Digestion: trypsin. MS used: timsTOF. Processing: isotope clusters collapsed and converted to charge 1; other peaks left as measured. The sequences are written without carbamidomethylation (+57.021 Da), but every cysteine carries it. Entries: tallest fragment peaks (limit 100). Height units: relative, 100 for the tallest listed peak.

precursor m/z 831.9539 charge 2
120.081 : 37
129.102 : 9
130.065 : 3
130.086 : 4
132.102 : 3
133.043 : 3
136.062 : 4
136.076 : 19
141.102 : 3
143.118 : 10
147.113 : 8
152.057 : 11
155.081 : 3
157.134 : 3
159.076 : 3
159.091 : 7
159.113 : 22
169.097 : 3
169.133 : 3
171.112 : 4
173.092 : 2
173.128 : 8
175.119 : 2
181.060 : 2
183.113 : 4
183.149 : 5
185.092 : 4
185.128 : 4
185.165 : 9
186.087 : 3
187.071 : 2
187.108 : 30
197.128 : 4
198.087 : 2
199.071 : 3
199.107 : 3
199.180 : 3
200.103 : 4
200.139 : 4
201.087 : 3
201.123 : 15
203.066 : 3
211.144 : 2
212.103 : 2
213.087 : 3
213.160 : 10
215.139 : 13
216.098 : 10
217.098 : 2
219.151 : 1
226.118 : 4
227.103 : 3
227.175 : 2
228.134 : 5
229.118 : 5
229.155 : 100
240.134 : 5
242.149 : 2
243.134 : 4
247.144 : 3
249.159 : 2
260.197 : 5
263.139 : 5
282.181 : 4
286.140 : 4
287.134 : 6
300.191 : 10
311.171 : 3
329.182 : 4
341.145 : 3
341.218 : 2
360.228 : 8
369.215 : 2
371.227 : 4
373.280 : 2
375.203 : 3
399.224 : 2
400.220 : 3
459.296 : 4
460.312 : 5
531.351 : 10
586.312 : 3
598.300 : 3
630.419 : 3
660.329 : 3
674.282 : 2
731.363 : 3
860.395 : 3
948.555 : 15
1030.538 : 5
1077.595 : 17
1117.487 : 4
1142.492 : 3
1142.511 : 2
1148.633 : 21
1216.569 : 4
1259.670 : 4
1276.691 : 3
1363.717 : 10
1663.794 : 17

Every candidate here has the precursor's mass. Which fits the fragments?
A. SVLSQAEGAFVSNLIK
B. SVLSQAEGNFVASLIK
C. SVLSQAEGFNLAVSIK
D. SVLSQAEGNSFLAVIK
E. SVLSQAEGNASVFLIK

B = SVLSQAEGNFVASLIK. Matched b and y fragment ions: 11 for A, 13 for B, 11 for C, 10 for D and 11 for E.

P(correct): 99%
Ions assigned: 120.081 -> imm(F) | 129.102 -> y1-H2O | 130.086 -> y1-NH3 | 147.113 -> y1 | 159.113 -> a2 | 169.097 -> b2-H2O | 187.108 -> b2 | 260.197 -> y2 | 282.181 -> b3-H2O | 287.134 -> int(SQA) | 300.191 -> b3 | 311.171 -> int(LSQ-H2O) | 329.182 -> int(LSQ) | 369.215 -> b4-H2O | 371.227 -> int(VASL) | 373.280 -> y3 | 400.220 -> int(LSQA) | 460.312 -> y4 | 531.351 -> y5 | 630.419 -> y6 | 948.555 -> y9 | 1077.595 -> y10 | 1148.633 -> y11 | 1259.670 -> y12-NH3 | 1276.691 -> y12 | 1363.717 -> y13